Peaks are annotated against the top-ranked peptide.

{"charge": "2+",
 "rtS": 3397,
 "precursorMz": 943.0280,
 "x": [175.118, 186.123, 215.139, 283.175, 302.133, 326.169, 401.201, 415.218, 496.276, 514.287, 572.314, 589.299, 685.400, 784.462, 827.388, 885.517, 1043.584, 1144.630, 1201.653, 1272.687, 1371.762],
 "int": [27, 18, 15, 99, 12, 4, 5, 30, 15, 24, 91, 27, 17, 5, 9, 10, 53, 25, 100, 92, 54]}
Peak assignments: y1 +R 175.12 | y6 572.31 | y7 +I 685.40 | y8 +V 784.46 | y9 +T 885.52 | y11 +GT 1043.58 | y12 +T 1144.63 | y13 +G 1201.65 | y14 +A 1272.69 | y15 +V 1371.76 | b2 +LT 215.14 | b4 +EA 415.22 | b5 +V 514.29 | b3-H2O 326.17 | b5-H2O 496.28 | internal TEA 302.13 | internal TEAV 401.20
First choice: LTEAVVAGTGTTVIPAGTAR, 99%
Mods: none
Theoretical neutral mass: 1884.0316 Da
Precursor mass error: +5.2 ppm
Intensity explained: 79%
Bonds covered: 12 of 19
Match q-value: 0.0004
Observed mass: 1884.041 Da
Residues the ladder does not order: L1-T2, E3-A4, G10-T11, P15-A19

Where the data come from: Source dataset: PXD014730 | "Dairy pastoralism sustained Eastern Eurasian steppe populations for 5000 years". Recorded for this sample: organism: Homo sapiens (ancient); material: dental calculus; extract: demineralized, SP3 protein extraction. Digestion of the proteins employed trypsin. Mass spectrometer: Q Exactive.